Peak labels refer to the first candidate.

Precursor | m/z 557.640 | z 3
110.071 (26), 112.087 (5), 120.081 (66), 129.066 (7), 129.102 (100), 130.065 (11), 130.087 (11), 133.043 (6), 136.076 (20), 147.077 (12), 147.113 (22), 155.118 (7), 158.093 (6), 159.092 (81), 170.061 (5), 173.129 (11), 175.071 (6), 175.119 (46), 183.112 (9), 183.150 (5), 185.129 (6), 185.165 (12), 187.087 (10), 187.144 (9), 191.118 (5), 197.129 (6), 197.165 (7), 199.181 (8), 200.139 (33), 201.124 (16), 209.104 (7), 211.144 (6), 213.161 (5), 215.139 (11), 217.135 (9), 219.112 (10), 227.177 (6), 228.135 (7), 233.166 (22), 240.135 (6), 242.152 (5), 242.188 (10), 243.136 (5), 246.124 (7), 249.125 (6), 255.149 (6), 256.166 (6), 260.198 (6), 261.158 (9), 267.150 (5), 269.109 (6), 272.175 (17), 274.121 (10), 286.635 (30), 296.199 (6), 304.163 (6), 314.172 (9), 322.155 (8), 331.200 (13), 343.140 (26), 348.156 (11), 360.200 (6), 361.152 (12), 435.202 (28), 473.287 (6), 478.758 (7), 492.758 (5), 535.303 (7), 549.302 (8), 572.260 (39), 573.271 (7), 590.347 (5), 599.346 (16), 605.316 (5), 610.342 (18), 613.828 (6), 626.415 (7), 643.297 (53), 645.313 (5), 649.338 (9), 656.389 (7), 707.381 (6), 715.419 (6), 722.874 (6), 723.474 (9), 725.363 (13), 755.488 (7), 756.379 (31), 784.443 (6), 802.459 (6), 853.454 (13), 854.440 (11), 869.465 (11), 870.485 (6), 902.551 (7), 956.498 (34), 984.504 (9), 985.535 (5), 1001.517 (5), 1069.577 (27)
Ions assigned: y1 +R 175.119; y2 +E 304.163; y3 +M 435.202; y4 +H 572.260; y4^2 286.635; y5 +A 643.297; y5^2 322.155; y6 +L 756.379; y7 +L 869.465; y8 +S 956.498; y8^2 478.758; y9 +L 1069.577; y9^2 535.303; y10^2 +K 599.346; b2 +SS 175.071; b3 +W 361.152; b6 +IKL 715.419; b7 +S 802.459; y1-17 158.093; y10-18^2 590.347; b3-18 343.140; b7-18 784.443; b11-17^2 610.342; a2 147.077; int LS-28 173.129; int LS-18 183.112; int LA 185.129; int LL-28 199.181; int LS 201.124; int AH 209.104; int LL 227.177; int IK 242.188; int SW-28 246.124; int HM 269.109; int SW 274.121; immonium H 110.071; immonium R-17 112.087; immonium W 159.092
Best candidate: SSWIKLSLLAHMER
Probability correct: 99%
Next best: none found
Formula: C75H123N21O20S
Explained intensity: 49%
Observed mass: 1669.898 Da
Order not fixed by the main ion series: none

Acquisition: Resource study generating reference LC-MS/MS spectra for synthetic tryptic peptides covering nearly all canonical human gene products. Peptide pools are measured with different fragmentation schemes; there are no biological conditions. Conditions of this sample: run type: standard. MS2 fragmentation method: HCD. The sample consists of synthetic peptides.